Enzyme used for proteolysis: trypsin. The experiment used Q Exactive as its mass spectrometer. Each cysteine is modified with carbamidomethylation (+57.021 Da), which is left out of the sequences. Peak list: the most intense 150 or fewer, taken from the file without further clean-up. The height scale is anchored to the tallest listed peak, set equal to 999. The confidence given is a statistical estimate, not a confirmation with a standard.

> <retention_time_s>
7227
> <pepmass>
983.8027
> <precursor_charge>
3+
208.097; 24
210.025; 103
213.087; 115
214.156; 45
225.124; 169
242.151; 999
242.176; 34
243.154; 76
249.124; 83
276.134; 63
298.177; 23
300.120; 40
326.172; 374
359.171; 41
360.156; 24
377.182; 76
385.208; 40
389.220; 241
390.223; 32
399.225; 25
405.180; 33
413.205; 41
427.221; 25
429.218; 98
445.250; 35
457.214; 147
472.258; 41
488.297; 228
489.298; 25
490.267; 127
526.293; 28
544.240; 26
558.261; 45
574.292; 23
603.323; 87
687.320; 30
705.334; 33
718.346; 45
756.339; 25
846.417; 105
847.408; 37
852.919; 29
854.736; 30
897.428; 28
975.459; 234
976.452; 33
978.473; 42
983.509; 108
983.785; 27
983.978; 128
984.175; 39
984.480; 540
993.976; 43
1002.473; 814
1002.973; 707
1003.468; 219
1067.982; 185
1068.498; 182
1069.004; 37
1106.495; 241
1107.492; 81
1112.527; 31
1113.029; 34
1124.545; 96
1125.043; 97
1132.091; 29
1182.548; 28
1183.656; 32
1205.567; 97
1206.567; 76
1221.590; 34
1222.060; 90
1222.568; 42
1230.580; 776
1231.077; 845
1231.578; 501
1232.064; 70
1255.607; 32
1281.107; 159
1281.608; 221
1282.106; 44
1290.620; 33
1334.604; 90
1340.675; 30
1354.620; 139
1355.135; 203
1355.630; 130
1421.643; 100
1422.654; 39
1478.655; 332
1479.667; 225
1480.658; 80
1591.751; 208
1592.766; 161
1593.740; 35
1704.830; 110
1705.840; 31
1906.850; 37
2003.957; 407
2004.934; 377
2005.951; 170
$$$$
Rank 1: IQFTPDLMPSDILGSEVMEQDDQGKR
Confidence: firm
Formula: C125H201N33O45S2; Theoretical neutral mass: 2948.3896 Da; Precursor error: -1.1 ppm; Share of listed intensity explained: 79%; Bonds covered: 18 of 25; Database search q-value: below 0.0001; Measured neutral mass: 2948.386 Da
Peak identities: b2 (242.151) | y22++ isotope (1231.077) | y18++ (1002.473) | y22++ (1230.580) | y18++ isotope (1002.973) | y22++ 2nd isotope (1231.578) | y18 (2003.957) | PDL internal (326.172) | y13 (1478.655) | b3 (389.220) | y9 (1106.495) | y8 (975.459) | y4 (488.297) | y13 isotope (1479.667) | y23++ isotope (1281.608) | y18++ 2nd isotope (1003.468) | y14 (1591.751) | y19++ (1067.982) | b2-NH3 (225.124) | y14 isotope (1592.766) | y23++ (1281.107) | PDLM internal (457.214) | y24++ (1354.620) | b4 (490.267) | PD internal (213.087) | y15 (1704.830) | y7 (846.417) | y12 (1421.643) | LMPS internal (429.218) | y20++ isotope (1125.043) | y10 (1205.567) | y20++ (1124.545) | y11 (1334.604) | y22-NH3++ (1222.060) | y5 (603.323) | FT internal (249.124) | y9 isotope (1107.492) | y13 2nd isotope (1480.658) | QFT internal (377.182) | y10 isotope (1206.567) | b2 isotope (243.154) | QF internal (276.134) | a2 (214.156) | y6 (718.346) | y23++ 2nd isotope (1282.106) | y18-NH3++ (993.976) | y22-NH3++ isotope (1222.568) | PSDI internal (413.205) | b4-H2O (472.258) | QFT-H2O internal (359.171) | PSD internal (300.120) | y12 isotope (1422.654) | y22-H2O++ (1221.590) | b3 isotope (390.223) | b10-H2O (1112.527) | y15 isotope (1705.840) | b12-H2O (1340.675) | y15++ (852.919) | PSDIL internal (526.293) | y4 isotope (489.298) | DILG internal (399.225) | TPDL internal (427.221)